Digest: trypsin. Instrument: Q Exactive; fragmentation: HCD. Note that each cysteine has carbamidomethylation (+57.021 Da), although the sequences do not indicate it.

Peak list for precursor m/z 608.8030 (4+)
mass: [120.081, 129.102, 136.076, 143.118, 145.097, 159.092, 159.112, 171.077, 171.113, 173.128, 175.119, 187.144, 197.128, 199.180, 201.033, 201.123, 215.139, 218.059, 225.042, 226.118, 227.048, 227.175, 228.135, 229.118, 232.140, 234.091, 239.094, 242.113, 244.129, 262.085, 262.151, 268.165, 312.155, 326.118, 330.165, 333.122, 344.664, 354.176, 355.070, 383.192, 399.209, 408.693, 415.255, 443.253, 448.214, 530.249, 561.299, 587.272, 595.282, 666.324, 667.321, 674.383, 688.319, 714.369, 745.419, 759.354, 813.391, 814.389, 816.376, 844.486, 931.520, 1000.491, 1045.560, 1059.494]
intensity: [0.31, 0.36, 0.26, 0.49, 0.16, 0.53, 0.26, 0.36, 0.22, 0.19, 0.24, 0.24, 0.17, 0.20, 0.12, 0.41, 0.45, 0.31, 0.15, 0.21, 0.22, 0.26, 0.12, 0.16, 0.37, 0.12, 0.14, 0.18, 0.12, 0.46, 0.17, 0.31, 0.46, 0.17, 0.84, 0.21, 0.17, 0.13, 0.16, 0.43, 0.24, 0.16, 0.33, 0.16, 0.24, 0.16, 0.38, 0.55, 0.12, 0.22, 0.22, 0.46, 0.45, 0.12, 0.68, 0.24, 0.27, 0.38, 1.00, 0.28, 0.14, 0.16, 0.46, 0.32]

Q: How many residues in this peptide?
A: The peptide has 23 residues.

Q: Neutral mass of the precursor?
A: Using (m/z − 1.00728) × 4, the mass is 2431.183 Da.

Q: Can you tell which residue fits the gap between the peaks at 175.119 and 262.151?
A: The interval measures 87.032 and matches serine (S), residue mass 87.032.

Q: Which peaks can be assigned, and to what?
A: 175.119 = y1+; 262.151 = y2+; 399.209 = y3+; 530.249 = y4+; 587.272 = y5+; 688.319 = y6+; 344.664 = y6++; 759.354 = y7+; 816.376 = y8+; 408.693 = y8++; 1059.494 = y11+; 262.085 = b2+; 333.122 = b3+; 234.091 = a2+; 226.118 = internal GSV-H2O; 228.135 = internal VGA; 244.129 = internal GSV

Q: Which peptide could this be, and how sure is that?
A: TCATLLVDKEEIGSVGATGMHSR
Probability: 99%

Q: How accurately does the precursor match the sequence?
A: Calculated m/z 608.8032 implies an error of -0.3 ppm.